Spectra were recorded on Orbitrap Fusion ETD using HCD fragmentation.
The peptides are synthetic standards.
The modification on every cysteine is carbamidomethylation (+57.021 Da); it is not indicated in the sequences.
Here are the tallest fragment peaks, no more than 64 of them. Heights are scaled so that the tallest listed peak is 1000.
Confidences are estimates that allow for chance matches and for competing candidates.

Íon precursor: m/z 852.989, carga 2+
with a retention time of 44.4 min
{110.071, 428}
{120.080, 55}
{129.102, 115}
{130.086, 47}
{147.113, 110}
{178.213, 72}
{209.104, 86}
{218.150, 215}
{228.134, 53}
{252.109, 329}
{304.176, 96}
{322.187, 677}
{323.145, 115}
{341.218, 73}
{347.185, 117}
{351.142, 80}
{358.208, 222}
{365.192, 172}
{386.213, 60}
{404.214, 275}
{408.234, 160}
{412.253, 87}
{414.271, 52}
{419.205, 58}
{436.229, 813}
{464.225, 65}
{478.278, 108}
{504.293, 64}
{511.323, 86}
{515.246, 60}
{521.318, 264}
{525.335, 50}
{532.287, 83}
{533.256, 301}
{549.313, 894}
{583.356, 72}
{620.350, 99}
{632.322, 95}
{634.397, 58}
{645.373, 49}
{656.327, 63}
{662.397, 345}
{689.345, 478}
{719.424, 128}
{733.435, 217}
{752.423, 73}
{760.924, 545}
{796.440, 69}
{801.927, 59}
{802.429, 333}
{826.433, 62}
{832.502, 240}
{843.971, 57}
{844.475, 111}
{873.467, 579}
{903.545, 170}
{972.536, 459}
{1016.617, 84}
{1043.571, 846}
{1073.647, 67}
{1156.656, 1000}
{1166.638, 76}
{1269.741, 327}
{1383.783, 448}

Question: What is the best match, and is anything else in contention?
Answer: IAHNIIAVALGVEGEAK
P(correct): 99%
Alternative assignments: n/a

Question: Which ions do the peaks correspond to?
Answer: 147.113: y1, 218.150: y2, 404.214: y4, 533.256: y5, 632.322: y6, 689.345: y7, 802.429: y8, 873.467: y9, 972.536: y10, 1043.571: y11, 1156.656: y12, 1269.741: y13, 1383.783: y14, 760.924: y15^2, 796.440: y16^2, 322.187: b3, 436.229: b4, 549.313: b5, 662.397: b6, 733.435: b7, 832.502: b8, 903.545: b9, 1016.617: b10, 1073.647: b11, 129.102: y1-H2O, 130.086: y1-NH3, 515.246: y5-H2O, 304.176: b3-H2O, 419.205: b4-NH3, 532.287: b5-NH3, 645.373: b6-NH3, 408.234: a4, 521.318: a5, 634.397: a6, 843.971: parent-H2O^2, 844.475: parent-NH3^2, 209.104: int. AH, 228.134: int. NI, 252.109: int. HN, 323.145: int. AHN, 341.218: int. NII, 365.192: int. HNI, 412.253: int. NIIA, 478.278: int. HNII, 110.071: Imm-H

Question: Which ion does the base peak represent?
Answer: Assignment for m/z 1156.656: y12, i.e. the last 12 residues (IAVALGVEGEAK), charge 1+.

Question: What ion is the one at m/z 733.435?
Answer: Peak m/z 733.435 -> b7: the first 7 residues (IAHNIIA), charge 1+.